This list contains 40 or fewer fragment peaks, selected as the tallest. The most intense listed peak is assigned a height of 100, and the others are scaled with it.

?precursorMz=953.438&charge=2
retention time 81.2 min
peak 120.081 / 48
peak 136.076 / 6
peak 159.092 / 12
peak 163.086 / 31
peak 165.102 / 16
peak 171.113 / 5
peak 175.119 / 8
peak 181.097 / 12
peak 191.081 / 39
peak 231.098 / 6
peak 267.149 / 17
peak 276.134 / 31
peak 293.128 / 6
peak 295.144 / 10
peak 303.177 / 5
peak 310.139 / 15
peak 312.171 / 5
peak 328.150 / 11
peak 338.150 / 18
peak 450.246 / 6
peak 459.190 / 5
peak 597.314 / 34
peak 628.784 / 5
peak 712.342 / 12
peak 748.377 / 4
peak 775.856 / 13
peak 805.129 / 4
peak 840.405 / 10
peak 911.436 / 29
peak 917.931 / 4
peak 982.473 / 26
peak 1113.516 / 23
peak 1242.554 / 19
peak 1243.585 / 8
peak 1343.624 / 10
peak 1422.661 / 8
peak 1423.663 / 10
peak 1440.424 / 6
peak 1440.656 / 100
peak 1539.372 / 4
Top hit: (carb)-FFQPTEMAAQDFFQR
Est. probability: 99%
Modified residues: carbamylation on the N-terminus
Chemical formula: C87H120N22O25S
Cleavages seen: 13 of 14
Protein: AP-2 complex subunit alpha-1 (AP2A1, O95782)
Precursor neutral mass: 1904.861 Da
Matched peaks: [(120.081, "immonium F"), (163.086, "a1"), (175.119, "y1"), (191.081, "b1"), (231.098, "int TE"), (267.149, "int FF-CO"), (276.134, "int FQ"), (295.144, "int FF"), (303.177, "y2"), (310.139, "int PTE-H2O"), (328.150, "int PTE"), (338.150, "b2"), (450.246, "y3"), (459.190, "int PTEM"), (597.314, "y4"), (712.342, "y5"), (775.856, "y13-H2O 2+"), (840.405, "y6"), (911.436, "y7"), (982.473, "y8"), (1113.516, "y9"), (1242.554, "y10"), (1440.656, "y12")]

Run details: Origin (species): Homo sapiens. Sample conditions: clinical group: histologically normal; time: adult; material: monocytes; extract: basic reversed-phase peptide fractionation; method: basic reversed-phase fractionation, LTQ Orbitrap Elite; fraction: 17. Digestion: trypsin. Ion dissociation was performed by HCD.